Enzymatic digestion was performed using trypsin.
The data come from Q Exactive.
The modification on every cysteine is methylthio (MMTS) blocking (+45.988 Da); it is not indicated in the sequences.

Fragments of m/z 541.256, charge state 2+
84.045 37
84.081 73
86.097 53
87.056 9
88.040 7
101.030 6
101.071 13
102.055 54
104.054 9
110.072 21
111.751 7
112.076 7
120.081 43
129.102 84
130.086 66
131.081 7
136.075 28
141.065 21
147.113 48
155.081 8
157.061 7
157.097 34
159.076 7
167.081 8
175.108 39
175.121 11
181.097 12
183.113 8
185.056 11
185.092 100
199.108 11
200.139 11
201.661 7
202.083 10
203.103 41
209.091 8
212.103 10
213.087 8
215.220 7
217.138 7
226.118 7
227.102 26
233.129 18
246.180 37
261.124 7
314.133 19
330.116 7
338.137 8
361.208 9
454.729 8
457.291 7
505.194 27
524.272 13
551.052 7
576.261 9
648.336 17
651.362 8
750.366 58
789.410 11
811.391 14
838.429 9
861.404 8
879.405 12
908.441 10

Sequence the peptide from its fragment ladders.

Precursor: m/z 541.256; charge: 2+; neutral mass: 1080.497 Da.

y-ion series, C-terminus onward, starting at 19.018 (water plus a proton):
y1 147.113: +128.095 = K
y2 246.180: +99.067 = V
y3 361.208: +115.028 = D
y4 524.272: +163.064 = Y
y6 750.366: +226.094 = tentatively E + P, order unknown
y7 879.405: +129.039 = E
Step from the last y ion to MH+: 202.10 = a gap consistent with T + T

Sequence with mass gaps: [202.10]E[226.094]YDVK.

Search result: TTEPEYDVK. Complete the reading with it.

TT accounts for the 202.10 gap (calc. 202.095).
PE accounts for the 226.094 gap (calc. 226.095).
Calculated mass 1080.498 Da; observed 1080.497 Da.

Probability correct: 0.99
Explained peaks:
147.113,y1
246.180,y2
361.208,y3
524.272,y4
750.366,y6
879.405,y7
203.103,b2
129.102,y1-H2O
130.086,y1-NH3
861.404,y7-H2O
185.092,b2-H2O
314.133,b3-H2O
175.108,a2
505.194,int. PEYD
84.045,Imm-E-H2O
84.081,Imm-K-NH3
88.040,Imm-D
102.055,Imm-E
136.075,Imm-Y